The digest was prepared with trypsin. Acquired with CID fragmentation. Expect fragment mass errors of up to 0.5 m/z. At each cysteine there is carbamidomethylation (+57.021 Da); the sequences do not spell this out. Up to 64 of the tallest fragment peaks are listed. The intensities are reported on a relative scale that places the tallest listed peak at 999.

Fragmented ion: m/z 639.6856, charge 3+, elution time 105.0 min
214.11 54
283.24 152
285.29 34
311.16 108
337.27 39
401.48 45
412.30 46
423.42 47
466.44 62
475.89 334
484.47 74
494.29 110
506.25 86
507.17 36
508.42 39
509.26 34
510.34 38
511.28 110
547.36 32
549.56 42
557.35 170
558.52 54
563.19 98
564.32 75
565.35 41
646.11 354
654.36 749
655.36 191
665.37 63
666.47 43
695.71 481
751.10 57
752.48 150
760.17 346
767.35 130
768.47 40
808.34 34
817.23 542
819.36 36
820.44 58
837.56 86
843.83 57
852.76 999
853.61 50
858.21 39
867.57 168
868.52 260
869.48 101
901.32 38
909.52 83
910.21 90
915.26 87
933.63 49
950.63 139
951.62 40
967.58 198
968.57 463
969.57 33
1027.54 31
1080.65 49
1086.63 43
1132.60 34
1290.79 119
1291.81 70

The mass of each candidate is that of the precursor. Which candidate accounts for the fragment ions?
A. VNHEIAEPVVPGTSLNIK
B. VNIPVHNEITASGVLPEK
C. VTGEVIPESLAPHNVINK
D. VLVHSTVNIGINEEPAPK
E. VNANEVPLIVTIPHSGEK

Option E. Totals of matched b and y ions: 5 for A, 6 for B, 2 for C, 5 for D and 18 for E.

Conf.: high, 99%
Peak annotations: b2 = 214.11 | b3 = 285.29 | b9^2 = 475.89 | y9^2 = 484.47 | b5-18 = 510.34 | b5-17 = 511.28 | y5 = 557.35 | y5 M+1 = 558.52 | y12^2 = 646.11 | y6 = 654.36 | y6 M+1 = 655.36 | y13^2 = 695.71 | y14-18^2 = 751.10 | y14^2 = 760.17 | y7 = 767.35 | y7 M+1 = 768.47 | y15^2 = 817.23 | b8-17 = 820.44 | b8 = 837.56 | y16^2 = 852.76 | y8 = 868.52 | y8 M+1 = 869.48 | y17^2 = 909.52 | b9 = 950.63 | b9 M+1 = 951.62 | y9 = 967.58 | y10 = 1080.65 | y12 = 1290.79 | y12 M+1 = 1291.81